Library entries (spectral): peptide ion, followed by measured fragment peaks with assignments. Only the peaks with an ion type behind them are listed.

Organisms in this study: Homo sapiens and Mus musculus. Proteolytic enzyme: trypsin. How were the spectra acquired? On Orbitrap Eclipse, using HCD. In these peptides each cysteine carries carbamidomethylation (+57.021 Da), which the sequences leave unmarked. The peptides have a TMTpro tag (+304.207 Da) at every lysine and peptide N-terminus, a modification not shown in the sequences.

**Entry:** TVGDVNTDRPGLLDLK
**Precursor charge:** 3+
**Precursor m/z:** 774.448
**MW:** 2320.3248
M/Z | height | annotation
305.214 | 0.438 | tag ion
378.267 | 0.130 | a1+
406.262 | 0.729 | b1+
451.320 | 0.465 | y1+
477.336 | 0.152 | a2+
496.276 | 0.218 | internal PGLLD
505.331 | 0.233 | b2+
564.404 | 0.807 | y2+
608.391 | 0.477 | y8++
677.379 | 1.000 | b4+
679.429 | 0.214 | y3+
776.445 | 0.291 | b5+
792.516 | 0.152 | y4+
822.983 | 0.483 | y12++
879.469 | 0.649 | b14++
890.489 | 0.184 | b6+
1059.670 | 0.283 | y7+
1106.561 | 0.276 | b8+
1215.772 | 0.145 | y8+
1757.919 | 0.148 | b14+
Est. probability: 99%

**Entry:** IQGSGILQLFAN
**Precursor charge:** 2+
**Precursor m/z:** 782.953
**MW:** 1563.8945
M/Z | height | annotation
120.081 | 0.372 | imm(F)
187.071 | 0.065 | y2-NH3+
191.118 | 0.102 | internal FA-CO
204.098 | 0.083 | y2+
214.155 | 0.055 | internal LQ-CO
219.113 | 0.078 | internal FA
233.165 | 0.101 | internal LF-CO
242.150 | 0.253 | internal LQ
261.160 | 0.063 | internal LF
305.214 | 0.140 | tag ion
389.218 | 0.028 | internal QLF
390.304 | 0.122 | a1+
418.298 | 0.393 | b1+
546.357 | 0.201 | b2+
603.379 | 0.067 | b3+
690.411 | 0.186 | b4+
729.421 | 0.084 | b5-H2O+
747.432 | 1.000 | b5+
832.521 | 0.147 | a6+
860.515 | 0.729 | b6+
973.600 | 0.177 | b7+
1101.660 | 0.092 | b8+
Est. probability: 99%

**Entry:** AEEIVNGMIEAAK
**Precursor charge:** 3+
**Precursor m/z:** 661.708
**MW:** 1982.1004
M/Z | height | annotation
172.071 | 0.112 | internal NG
214.118 | 0.096 | internal VN
215.139 | 0.067 | internal EI-CO
243.134 | 0.092 | internal EI
271.140 | 0.068 | internal VNG
303.112 | 0.063 | internal NGM
305.214 | 0.147 | tag ion
376.251 | 0.131 | b1+
451.320 | 0.601 | y1+
505.294 | 0.111 | b2+
522.357 | 0.466 | y2+
593.394 | 0.403 | y3+
606.340 | 0.072 | a3+
634.337 | 0.753 | b3+
704.427 | 0.081 | y4-H2O+
719.426 | 0.095 | a4+
722.437 | 0.325 | y4+
729.410 | 0.109 | b4-H2O+
747.421 | 1.000 | b4+
828.479 | 0.047 | b5-H2O+
835.521 | 0.121 | y5+
846.489 | 0.407 | b5+
960.532 | 0.127 | b6+
999.544 | 0.037 | b7-H2O+
1017.553 | 0.391 | b7+
1120.599 | 0.057 | y8-NH3+
1131.568 | 0.068 | b8-NH3+
1148.594 | 0.123 | b8+
Est. probability: 99%

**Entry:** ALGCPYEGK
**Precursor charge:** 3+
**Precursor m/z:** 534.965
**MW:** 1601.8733
M/Z | height | annotation
136.076 | 0.262 | imm(Y)
226.163 | 0.051 | y1++
233.128 | 0.787 | internal PY-CO
261.123 | 0.169 | internal PY
265.118 | 0.052 | internal YE-CO
293.113 | 0.064 | internal YE
305.214 | 0.311 | tag ion
348.257 | 0.142 | a1+
376.252 | 0.743 | b1+
390.166 | 0.067 | internal PYE
451.320 | 0.378 | y1+
461.341 | 0.066 | a2+
489.336 | 0.684 | b2+
508.341 | 1.000 | y2+
546.357 | 0.804 | b3+
619.373 | 0.168 | y3-H2O+
637.384 | 0.554 | y3+
678.392 | 0.699 | a4+
706.387 | 0.968 | b4+
800.446 | 0.183 | y4+
897.498 | 0.069 | y5+
Est. probability: 99%

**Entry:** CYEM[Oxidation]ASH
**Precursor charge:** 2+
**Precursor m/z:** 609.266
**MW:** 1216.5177
M/Z | height | annotation
136.076 | 0.124 | imm(Y)
156.077 | 1.000 | y1+
225.098 | 0.222 | y2-H2O+
243.109 | 0.268 | y2+
305.215 | 0.070 | tag ion
314.146 | 0.073 | y3+
397.183 | 0.058 | y4-CH4SO+
437.251 | 0.087 | a1+
465.246 | 0.321 | b1+
526.227 | 0.044 | y5-CH4SO+
577.267 | 0.087 | parent-CH4SO++
600.315 | 0.159 | a2+
628.310 | 0.278 | b2+
729.358 | 0.127 | a3+
757.352 | 0.626 | b3+
840.389 | 0.300 | b4-CH4SO+
904.389 | 0.111 | b4+
911.426 | 0.186 | b5-CH4SO+
998.464 | 0.061 | b6-CH4SO+
Est. probability: 99%